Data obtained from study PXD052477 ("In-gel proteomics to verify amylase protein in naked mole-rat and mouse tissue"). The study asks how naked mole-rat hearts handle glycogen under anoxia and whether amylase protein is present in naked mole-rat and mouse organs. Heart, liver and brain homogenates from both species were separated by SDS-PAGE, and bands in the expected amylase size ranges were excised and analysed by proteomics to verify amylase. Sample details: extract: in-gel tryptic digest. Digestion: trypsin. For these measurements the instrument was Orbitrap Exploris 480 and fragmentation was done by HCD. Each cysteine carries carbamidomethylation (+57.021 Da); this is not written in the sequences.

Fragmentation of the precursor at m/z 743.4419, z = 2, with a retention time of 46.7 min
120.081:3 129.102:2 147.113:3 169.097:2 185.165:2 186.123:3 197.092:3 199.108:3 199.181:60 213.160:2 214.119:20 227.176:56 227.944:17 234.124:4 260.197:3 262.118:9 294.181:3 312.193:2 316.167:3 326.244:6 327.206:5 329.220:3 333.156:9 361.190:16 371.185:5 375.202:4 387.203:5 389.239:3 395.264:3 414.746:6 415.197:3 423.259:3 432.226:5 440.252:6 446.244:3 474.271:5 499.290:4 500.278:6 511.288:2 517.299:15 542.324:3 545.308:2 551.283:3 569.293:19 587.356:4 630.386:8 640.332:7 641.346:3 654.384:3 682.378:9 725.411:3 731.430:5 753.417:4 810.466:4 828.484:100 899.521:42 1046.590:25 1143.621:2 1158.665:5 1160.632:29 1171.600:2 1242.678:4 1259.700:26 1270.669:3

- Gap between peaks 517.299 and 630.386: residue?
  The residue matching the gap of 113.087 is leucine or isoleucine (L/I), residue mass 113.084.

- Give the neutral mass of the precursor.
  1484.869 Da = 2 × (m/z − 1.00728).

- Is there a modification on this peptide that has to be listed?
  No, there is none to report.

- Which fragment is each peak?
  [(120.081, "immonium F"), (129.102, "y1-18"), (147.113, "y1"), (169.097, "internal AP"), (185.165, "internal IV-28"), (186.123, "internal VN-28"), (199.108, "internal PT"), (199.181, "a2"), (213.160, "internal IV"), (214.119, "internal VN"), (227.176, "b2"), (234.124, "internal NF-28"), (260.197, "y2"), (262.118, "internal NF"), (294.181, "internal PTI-18"), (312.193, "internal PTI"), (316.167, "internal FAP"), (326.244, "b3"), (327.206, "internal IVN"), (333.156, "internal NFA"), (361.190, "internal VNF"), (389.239, "y3"), (414.746, "y7(2+)"), (423.259, "b4-17"), (432.226, "internal VNFA"), (440.252, "internal PTIQ"), (474.271, "internal IVNF"), (499.290, "y4-18"), (517.299, "y4"), (569.293, "internal PTIQE"), (587.356, "b5"), (630.386, "y5"), (682.378, "internal PTIQEI"), (731.430, "y6"), (810.466, "y7-18"), (828.484, "y7"), (899.521, "y8"), (1046.590, "y9"), (1160.632, "y10"), (1242.678, "y11-17"), (1259.700, "y11")]

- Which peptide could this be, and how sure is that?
  IIVNFAPTIQEIK (confidence 0.99)

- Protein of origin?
  Neuronal growth regulator 1 (Negr1, A0AAX6P133, Heterocephalus glaber), residues 219 to 231 (not unique: other genes encoding it, 1).

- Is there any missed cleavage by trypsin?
  Missed sites: 0.